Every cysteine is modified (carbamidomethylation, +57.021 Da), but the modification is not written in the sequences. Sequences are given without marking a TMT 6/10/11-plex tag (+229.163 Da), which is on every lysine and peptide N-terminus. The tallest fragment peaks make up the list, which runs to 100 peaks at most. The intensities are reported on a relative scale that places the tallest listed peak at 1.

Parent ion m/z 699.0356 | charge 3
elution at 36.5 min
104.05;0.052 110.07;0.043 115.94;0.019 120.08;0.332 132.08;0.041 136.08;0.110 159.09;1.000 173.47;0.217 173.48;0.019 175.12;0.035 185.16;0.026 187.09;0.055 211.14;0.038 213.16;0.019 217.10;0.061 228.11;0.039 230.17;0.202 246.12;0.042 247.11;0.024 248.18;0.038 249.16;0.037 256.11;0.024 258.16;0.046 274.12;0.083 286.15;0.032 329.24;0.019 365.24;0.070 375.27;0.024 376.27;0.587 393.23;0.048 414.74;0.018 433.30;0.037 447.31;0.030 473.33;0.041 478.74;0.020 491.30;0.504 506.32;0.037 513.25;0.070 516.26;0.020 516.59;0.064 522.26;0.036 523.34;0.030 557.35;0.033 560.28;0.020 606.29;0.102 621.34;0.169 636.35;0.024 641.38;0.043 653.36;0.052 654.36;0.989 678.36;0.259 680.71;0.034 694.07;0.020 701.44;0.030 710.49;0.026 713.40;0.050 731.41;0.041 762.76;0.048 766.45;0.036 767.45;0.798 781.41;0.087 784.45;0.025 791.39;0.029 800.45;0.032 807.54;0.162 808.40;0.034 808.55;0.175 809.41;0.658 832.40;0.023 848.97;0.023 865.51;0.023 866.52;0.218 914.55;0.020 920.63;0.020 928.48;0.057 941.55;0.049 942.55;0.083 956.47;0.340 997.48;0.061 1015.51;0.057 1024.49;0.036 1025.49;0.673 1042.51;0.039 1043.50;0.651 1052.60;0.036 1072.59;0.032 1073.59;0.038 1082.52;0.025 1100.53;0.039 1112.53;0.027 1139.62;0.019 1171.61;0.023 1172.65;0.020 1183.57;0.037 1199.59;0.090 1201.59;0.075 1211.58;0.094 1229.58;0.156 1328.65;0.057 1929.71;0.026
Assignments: 376.27 y_1, 491.30 y_2, 654.36 y_3, 767.45 y_4, 866.52 y_5, 1052.60 y_6, 1139.62 y_7, 393.23 b_1, 506.32 b_2, 621.34 b_3, 678.36 b_4, 809.41 b_5, 956.47 b_6, 1043.50 b_7, 1229.58 b_8, 1328.65 b_9, 636.35 y_3-H2O, 791.39 b_5-H2O, 1025.49 b_7-H2O, 1211.58 b_8-H2O, 365.24 a_1, 781.41 a_5, 928.48 a_6, 1015.51 a_7, 1201.59 a_8, 185.16 int(VL-CO), 213.16 int(VL), 246.12 int(SW-CO), 256.11 int(SW-H2O), 258.16 int(WV-CO), 274.12 int(SW), 286.15 int(WV), 104.05 imm(M), 120.08 imm(F), 136.08 imm(Y), 159.09 imm(W), 230.17 tag ion
Best match: YLDGMFSWVLYDK [0.99]
Molecular formula: C95[13C]8H149N17[15N]2O25S | Monoisotopic mass: 2094.0902 Da | Explained intensity: 76% | Bond coverage: 12 of 12 | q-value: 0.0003 | Protein: asparagine synthase (glutamine-hydrolyzing) (CTHT_0063130, G0SEB2) | Location: 107-119 | Species: Chaetomium thermophilum | Stretches of unproven order: none

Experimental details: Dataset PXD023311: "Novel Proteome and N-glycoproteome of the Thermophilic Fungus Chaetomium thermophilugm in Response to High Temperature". Sampled organism(s): Thermochaetoides thermophila. The sample: strain: CGMCC 3.17990; material: mycelium; medium: CCM medium; time: 3 days growth; temperature: 30, 50 and 55 °C mixed in one TMT set; fraction: 17. Protease: trypsin. Mass spectrometer Q Exactive Plus, fragmentation HCD.